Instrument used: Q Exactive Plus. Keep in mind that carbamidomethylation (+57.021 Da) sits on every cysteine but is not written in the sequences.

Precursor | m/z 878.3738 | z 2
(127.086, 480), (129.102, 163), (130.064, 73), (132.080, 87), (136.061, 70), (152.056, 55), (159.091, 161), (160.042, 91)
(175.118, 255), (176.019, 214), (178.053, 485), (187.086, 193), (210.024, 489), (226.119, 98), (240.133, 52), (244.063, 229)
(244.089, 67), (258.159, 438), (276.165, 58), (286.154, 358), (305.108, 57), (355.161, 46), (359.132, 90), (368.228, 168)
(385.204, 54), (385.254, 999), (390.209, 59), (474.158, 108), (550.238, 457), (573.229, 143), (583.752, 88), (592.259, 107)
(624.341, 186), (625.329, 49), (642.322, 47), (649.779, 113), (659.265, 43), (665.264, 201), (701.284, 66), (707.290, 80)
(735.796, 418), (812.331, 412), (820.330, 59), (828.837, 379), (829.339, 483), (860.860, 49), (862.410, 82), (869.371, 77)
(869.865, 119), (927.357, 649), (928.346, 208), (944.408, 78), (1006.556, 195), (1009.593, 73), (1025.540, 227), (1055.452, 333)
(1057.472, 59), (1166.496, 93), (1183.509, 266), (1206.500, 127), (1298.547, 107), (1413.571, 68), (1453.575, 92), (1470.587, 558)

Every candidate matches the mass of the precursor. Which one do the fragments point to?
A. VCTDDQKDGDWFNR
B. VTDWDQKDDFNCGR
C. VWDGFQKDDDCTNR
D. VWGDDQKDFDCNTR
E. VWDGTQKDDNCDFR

D, which is VWGDDQKDFDCNTR.

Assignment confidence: 99%
What each peak is: 927.36 (y7); 1470.59 (y12); 829.34 (y13²⁺ isotope); 550.24 (y4); 258.16 (a2); 735.80 (y12²⁺); 812.33 (y6); 828.84 (y13²⁺); 286.15 (b2); 1055.45 (y8); 1183.51 (y9); 175.12 (y1); 928.35 (y7 isotope); 665.26 (y5); 159.09 (imm W); 573.23 (b5); 1206.50 (b10); 869.87 (precursor-NH3²⁺); 649.78 (y10²⁺); 474.16 (int(WGDD)); 592.26 (y9²⁺); 1298.55 (y10); 1166.50 (y9-NH3); 1453.58 (y12-NH3); 359.13 (int(WGD)); 583.75 (y9-NH3²⁺); 707.29 (y11²⁺); 944.41 (b8); 869.37 (precursor-H2O²⁺); 1413.57 (y11); 244.09 (int(DQ)); 701.28 (b6); 820.33 (y13-NH3²⁺); 390.21 (y3); 276.17 (y2)